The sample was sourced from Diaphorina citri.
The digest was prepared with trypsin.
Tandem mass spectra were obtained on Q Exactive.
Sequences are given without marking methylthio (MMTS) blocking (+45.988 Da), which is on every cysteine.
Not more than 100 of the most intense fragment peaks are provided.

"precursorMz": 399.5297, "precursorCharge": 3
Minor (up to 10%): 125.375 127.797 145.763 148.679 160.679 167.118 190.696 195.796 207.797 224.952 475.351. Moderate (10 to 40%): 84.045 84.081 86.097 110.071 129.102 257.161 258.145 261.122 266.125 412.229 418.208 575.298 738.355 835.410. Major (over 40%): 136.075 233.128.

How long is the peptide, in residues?
It has 9 residues.

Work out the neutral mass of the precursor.
Applying (m/z − 1.00728) × 3 yields 1195.567 Da.

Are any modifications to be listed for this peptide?
Nope.

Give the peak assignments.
{"84.045": "imm(Q-NH3)", "84.081": "imm(K-NH3)", "110.071": "imm(H)", "129.102": "y1-H2O", "136.075": "imm(Y)", "233.128": "internal PY-CO", "257.161": "y2-H2O", "258.145": "y2-NH3", "261.122": "internal PY", "266.125": "internal HQ", "412.229": "y3", "418.208": "y6²⁺", "575.298": "y4", "738.355": "y5", "835.410": "y6"}

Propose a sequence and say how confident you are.
TPYPYYHQK (0.99)